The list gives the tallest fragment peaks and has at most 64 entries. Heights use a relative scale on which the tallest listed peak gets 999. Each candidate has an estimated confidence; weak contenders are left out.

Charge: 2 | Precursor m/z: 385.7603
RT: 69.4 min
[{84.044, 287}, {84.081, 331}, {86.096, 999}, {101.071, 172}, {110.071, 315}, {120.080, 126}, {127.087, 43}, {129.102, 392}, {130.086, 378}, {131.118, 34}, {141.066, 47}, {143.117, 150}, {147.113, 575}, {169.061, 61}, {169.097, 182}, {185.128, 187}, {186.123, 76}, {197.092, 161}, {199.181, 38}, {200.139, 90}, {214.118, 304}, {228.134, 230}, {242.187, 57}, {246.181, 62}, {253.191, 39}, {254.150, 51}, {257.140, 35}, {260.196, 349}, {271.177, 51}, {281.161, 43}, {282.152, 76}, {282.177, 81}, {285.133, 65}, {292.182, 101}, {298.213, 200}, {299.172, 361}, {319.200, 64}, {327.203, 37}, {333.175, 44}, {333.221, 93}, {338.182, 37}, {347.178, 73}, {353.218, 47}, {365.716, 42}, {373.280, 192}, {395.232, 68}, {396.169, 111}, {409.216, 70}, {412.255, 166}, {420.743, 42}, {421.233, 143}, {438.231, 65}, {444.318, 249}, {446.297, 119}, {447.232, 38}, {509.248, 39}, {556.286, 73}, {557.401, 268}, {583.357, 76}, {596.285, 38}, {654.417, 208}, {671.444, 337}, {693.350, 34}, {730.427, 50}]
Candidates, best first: {"VNLALLK": "confident, 99%"}
Molecular formula: C36H67N9O9; Theoretical neutral mass: 769.5062 Da; Precursor error: -0.2 ppm; Share of listed intensity explained: 64%; Backbone bonds with an ion: 6 of 6; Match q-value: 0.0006; Protein match: Histidinol-phosphate aminotransferase (hisC, Q1LQH3); Protein positions: 329-335; Organism: Cupriavidus metallidurans; Precursor neutral mass: 769.506 Da
Assignments: 84.081 imm. K-NH3, 86.096 imm. L/I, 129.102 y1-H2O, 130.086 y1-NH3, 147.113 y1, 185.128 int LA, 186.123 a2, 197.092 b2-NH3, 200.139 int NL-CO, 214.118 b2, 228.134 int NL, 242.187 y2-H2O, 260.196 y2, 298.213 int LAL, 299.172 int NLA, 327.203 b3, 373.280 y3, 412.255 int NLAL, 444.318 y4, 557.401 y5, 654.417 y6-NH3, 671.444 y6

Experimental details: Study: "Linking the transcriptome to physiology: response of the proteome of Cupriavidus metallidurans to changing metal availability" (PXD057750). The material is from Cupriavidus metallidurans CH34. Conditions of this sample: medium: Tris-buffered mineral salt medium with sodium gluconate. Protease used: trypsin. Fragmentation by HCD; spectra measured on Orbitrap Exploris 480.